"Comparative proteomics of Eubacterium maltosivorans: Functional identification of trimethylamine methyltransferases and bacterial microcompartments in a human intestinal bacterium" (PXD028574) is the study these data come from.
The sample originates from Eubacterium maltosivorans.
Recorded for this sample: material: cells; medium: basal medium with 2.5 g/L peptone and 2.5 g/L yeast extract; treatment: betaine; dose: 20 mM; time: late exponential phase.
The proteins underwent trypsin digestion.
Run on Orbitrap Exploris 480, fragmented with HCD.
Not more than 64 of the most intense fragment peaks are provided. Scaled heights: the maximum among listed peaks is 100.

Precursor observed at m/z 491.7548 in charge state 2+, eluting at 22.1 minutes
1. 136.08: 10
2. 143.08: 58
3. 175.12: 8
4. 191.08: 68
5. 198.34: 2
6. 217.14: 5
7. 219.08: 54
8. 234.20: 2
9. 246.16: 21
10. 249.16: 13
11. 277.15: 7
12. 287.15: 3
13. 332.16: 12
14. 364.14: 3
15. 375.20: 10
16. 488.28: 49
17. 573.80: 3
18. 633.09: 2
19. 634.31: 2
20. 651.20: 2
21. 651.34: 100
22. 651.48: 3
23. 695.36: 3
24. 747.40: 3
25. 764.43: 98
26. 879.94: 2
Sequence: SMLYLEAR
Match confidence: 99%
Elemental formula: C43H71N11O13S
Theoretical neutral mass: 981.4954 Da
Precursor error: -0.3 ppm
Bond coverage: 6 of 7
Source protein: Propanediol dehydratase large subunit PduC (pduC, A0A4P9C890)
Residues: 275-282
Organism: Eubacterium maltosivorans
Fragment ions: Y immonium (136.08), y1 (175.12), a2 (191.08), b2 (219.08), y2 (246.16), int LY-CO (249.16), int LY (277.15), b3 (332.16), y3 (375.20), y4 (488.28), y5 (651.34), y6-NH3 (747.40), y6 (764.43)